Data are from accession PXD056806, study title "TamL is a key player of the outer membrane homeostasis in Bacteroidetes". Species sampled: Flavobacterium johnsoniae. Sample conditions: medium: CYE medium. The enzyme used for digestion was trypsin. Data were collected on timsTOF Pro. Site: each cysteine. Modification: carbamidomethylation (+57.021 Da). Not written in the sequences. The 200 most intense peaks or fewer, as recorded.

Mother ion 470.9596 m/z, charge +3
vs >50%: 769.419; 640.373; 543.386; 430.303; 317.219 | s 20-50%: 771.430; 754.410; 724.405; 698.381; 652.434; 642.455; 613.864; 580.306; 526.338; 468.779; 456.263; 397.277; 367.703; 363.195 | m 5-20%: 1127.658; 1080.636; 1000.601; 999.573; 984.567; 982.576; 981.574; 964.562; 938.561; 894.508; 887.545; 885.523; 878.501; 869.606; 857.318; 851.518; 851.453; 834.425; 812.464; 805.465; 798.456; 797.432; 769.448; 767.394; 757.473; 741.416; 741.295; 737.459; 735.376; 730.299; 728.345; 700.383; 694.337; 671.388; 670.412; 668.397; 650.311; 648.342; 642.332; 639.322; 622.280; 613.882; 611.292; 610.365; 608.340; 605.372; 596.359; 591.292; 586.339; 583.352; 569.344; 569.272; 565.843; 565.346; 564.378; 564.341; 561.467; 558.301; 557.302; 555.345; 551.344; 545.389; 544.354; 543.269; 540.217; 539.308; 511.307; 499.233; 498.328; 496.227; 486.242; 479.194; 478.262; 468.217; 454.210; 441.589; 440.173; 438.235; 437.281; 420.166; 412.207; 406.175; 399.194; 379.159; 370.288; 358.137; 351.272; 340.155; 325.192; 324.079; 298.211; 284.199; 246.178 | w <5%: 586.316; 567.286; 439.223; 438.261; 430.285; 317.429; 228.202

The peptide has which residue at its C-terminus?
That is lysine (K).

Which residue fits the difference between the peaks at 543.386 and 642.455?
That is a gap of 99.069, so it matches valine (V) (residue mass 99.068).

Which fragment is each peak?
246.178 y2 +VK
317.219 y3 +A
430.303 y4 +I
543.386 y5 +L
642.455 y6 +V
885.523 y8 +NE
999.573 y9 +N
1127.658 y10 +K
564.341 y10^2
613.882 y11^2 +V
670.412 y12^2 +L
284.199 b3 +ALV
526.338 b5 +KN
640.373 b6 +N
769.419 b7 +E
981.574 b9 +VL
583.352 b11^2 +IA
555.345 y10-18^2
605.372 y11-17^2
851.453 b8-17
964.562 b9-17
539.308 b10-17^2
298.211 internal-LIA
358.137 internal-NNE
982.576 b9+i

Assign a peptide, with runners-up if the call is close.
ALVKNNEVLIAVK [confident, 99%]

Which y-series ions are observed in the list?
y2, y3, y4, y5, y6, y8, y9, y10, y11 and y12.